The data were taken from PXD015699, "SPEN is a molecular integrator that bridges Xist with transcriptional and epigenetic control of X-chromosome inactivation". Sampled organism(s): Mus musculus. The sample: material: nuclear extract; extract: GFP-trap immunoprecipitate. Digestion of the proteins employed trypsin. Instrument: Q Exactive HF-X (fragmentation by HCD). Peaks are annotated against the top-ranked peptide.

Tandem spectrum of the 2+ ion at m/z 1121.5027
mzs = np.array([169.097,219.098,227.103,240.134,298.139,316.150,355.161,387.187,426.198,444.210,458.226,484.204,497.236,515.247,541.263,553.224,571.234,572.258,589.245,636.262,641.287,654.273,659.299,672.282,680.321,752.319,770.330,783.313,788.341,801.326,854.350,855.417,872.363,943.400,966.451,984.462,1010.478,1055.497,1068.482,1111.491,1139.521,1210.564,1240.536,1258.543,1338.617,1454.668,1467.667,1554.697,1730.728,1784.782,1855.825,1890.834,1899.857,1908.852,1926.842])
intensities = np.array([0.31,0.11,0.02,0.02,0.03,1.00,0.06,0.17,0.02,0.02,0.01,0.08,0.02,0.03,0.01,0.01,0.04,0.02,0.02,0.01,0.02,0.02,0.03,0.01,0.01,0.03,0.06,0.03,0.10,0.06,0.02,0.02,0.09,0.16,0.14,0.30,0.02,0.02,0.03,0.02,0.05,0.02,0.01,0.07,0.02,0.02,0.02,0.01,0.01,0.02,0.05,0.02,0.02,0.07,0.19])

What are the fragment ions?
219.098 [y2] | 316.150 [y3] | 387.187 [y4] | 458.226 [y5] | 1258.543 [y12] | 1454.668 [y14] | 444.210 [b4] | 515.247 [b5] | 659.299 [b7] | 788.341 [b8] | 984.462 [b10] | 541.263 [b11++] | 1210.564 [b12] | 1338.617 [b13] | 1467.667 [b14] | 1554.697 [b15] | 1784.782 [b17] | 1855.825 [b18] | 1926.842 [b19] | 1240.536 [y12-H2O] | 298.139 [b3-NH3] | 426.198 [b4-H2O] | 497.236 [b5-H2O] | 641.287 [b7-H2O] | 770.330 [b8-H2O] | 966.451 [b10-H2O] | 1908.852 [b19-H2O] | 169.097 [AP internal] | 227.103 [EP internal] | 240.134 [AAP internal] | 355.161 [PEQ internal] | 484.204 [PEQE internal] | 571.234 [PEQES internal] | 672.282 [PEQEST internal] | 680.321 [PVPEQE internal]

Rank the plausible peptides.
EGKEAGSEPVPEQESTEAAPAE
Estimated confidence: very high, 99%

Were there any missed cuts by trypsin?
1, namely after K3.

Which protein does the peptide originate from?
Pre-mRNA 3'-end-processing factor FIP1 (Fip1l1, Q9D824), residues 560 to 581.

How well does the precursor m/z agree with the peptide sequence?
Referenced to the computed m/z of 1121.5033, the error is -0.5 ppm.

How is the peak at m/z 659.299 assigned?
m/z 659.299 corresponds to b7, i.e. the first 7 residues (EGKEAGS), charge 1+.